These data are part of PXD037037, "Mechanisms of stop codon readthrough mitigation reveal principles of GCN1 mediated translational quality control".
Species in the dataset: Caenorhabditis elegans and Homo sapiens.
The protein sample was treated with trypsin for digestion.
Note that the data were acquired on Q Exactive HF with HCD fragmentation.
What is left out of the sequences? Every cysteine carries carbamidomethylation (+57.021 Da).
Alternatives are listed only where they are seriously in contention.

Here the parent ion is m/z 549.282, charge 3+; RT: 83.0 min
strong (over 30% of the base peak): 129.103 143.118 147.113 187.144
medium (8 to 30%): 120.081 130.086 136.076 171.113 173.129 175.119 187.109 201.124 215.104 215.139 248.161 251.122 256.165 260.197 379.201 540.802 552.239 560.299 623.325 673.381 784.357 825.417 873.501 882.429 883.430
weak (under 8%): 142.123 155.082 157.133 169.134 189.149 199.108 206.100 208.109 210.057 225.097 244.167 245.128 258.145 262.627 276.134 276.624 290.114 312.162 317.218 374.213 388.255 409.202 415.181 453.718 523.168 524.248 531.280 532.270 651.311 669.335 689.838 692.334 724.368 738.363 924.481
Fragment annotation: 147.113 y1 +K; 248.161 y2 +T; 379.201 y3 +M; 623.325 y5 +PF; 312.162 y5^2+; 724.368 y6 +T; 825.417 y7 +T; 924.481 y8 +V; 531.280 y9^2+ +H; 689.838 y12^2+ +TSE; 738.363 y13^2+ +P; 171.113 b2 +AV; 129.103 y1-H2O; 130.086 y1-NH3; 143.118 a2; 415.181 internal-PTSE; 552.239 internal-PTSEH; 651.311 internal-PTSEHV; 120.081 imm(F)
Best match: AVPTSEHVTTPFMTK, probability 99%
PTMs: none; Calculated mass: 1644.8181 Da; Protein: Probable DNA-directed RNA polymerases I, II, and III subunit RPABC2 (rpb-6, Q17684); Observed mass: 1644.824 Da; Residues whose order the peaks leave open: A1-V2, T4-E6, P11-F12